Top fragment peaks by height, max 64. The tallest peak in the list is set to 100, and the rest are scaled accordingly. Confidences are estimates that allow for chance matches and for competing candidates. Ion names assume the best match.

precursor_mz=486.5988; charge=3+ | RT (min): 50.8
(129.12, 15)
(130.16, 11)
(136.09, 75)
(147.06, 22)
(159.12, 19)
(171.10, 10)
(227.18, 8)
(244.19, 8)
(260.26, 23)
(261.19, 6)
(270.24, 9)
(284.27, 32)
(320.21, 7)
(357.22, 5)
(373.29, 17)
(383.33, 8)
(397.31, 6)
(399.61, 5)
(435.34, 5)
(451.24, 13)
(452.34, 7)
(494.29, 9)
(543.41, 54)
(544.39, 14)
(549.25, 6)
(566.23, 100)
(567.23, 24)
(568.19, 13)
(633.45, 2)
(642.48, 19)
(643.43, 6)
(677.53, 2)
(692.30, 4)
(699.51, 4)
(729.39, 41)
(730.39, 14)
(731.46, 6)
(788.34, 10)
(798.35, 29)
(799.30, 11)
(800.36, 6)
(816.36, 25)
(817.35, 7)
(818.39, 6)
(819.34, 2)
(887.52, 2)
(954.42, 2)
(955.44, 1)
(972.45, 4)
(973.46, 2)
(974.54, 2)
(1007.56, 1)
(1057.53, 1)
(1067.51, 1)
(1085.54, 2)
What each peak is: 566.23 -> b4; 136.09 -> imm(Y); 543.41 -> y5; 729.39 -> b5 or y7; 798.35 -> b6-18; 816.36 -> b6; 567.23 -> b4 isotope; 260.26 -> y2; 147.06 -> y1; 642.48 -> y6; 373.29 -> y3; 129.12 -> a1 or y1-18; 544.39 -> y5 isotope; 451.24 -> b3; 799.30 -> b6-18 isotope; 788.34 -> a6; 817.35 -> b6 isotope; 320.21 -> b2; 643.43 -> y6 isotope; 549.25 -> b4-17; 972.45 -> b8; 954.42 -> b8-18; 973.46 -> b8 isotope; 1085.54 -> b9; 1007.56 -> y9
Proposed peptides:
1. RYMDYSVGILIK 99%
Chemical formula: C67H108N16O18S
Calculated mass: 1456.7748 Da
Precursor error: -0.2 ppm
Backbone bonds with an ion: 9 of 11
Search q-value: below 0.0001
Species: Mus musculus
Precursor neutral mass: 1456.775 Da
Order not fixed by the main ion series: R1-Y2, Y5-S6

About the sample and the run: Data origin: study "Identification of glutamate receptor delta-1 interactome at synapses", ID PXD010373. Species of origin: Mus musculus. The study maps proteins that bind the glutamate receptor delta-1 (GluD1) at developing synapses, to explain how it organises inhibitory synapses. GluD1 was immunoprecipitated from synaptic membrane fractions of postnatal day 15 mouse brains in three independent replicates, each compared with a control pull-down using total rabbit IgG. Sample details: strain: Swiss; material: brain synaptic membrane fraction; time: postnatal day 15; extract: immunoprecipitation, on-bead tryptic digest. Enzyme used for proteolysis: trypsin. MS2 spectra: HCD, acquired on Orbitrap Fusion Lumos. Low-resolution MS/MS; allow 0.5 m/z on fragment masses.